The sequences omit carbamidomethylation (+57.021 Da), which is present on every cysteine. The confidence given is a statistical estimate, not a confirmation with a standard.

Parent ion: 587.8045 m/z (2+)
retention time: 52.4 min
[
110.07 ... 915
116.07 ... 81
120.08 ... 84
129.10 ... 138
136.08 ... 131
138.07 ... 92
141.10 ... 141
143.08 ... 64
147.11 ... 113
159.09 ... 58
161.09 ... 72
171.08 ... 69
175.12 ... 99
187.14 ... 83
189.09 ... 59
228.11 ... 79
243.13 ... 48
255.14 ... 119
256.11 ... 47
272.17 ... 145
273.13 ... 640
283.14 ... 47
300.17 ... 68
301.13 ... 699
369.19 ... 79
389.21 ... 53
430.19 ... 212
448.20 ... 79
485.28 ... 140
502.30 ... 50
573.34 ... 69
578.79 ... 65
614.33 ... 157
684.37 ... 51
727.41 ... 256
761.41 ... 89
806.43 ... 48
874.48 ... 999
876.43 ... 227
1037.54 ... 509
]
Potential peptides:
1) HYFIEVNPR | 99%
Elemental formula: C55H79N15O14
Calculated mass: 1173.5931 Da
Mass error: +1.2 ppm
Explained intensity: 75%
Bonds covered: 7 of 8
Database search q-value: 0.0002
From protein: Pyruvate carboxylase (A0A0F7SPN6)
Residues: 330-338
Stretches of unproven order: V6-N7
Peaks accounted for:
y1: 175.12
y2: 272.17
y4: 485.28
y5: 614.33
y6: 727.41
y7: 874.48
y8: 1037.54
b2: 301.13
b3: 448.20
y2-NH3: 255.14
y3-NH3: 369.19
b3-H2O: 430.19
a2: 273.13
prec-H2O++: 578.79
int(IE): 243.13
immonium H: 110.07
immonium F: 120.08
immonium Y: 136.08

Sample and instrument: Sampled organism(s): Phaffia rhodozyma. Experimental condition: strain: CBS 6938; genotype: wild type; material: cells; time: 12 h culture; extract: K-ε-GG ubiquitin remnant peptide enrichment. The peptides result from digestion with trypsin. Instrument and fragmentation method: Q Exactive HF-X, HCD.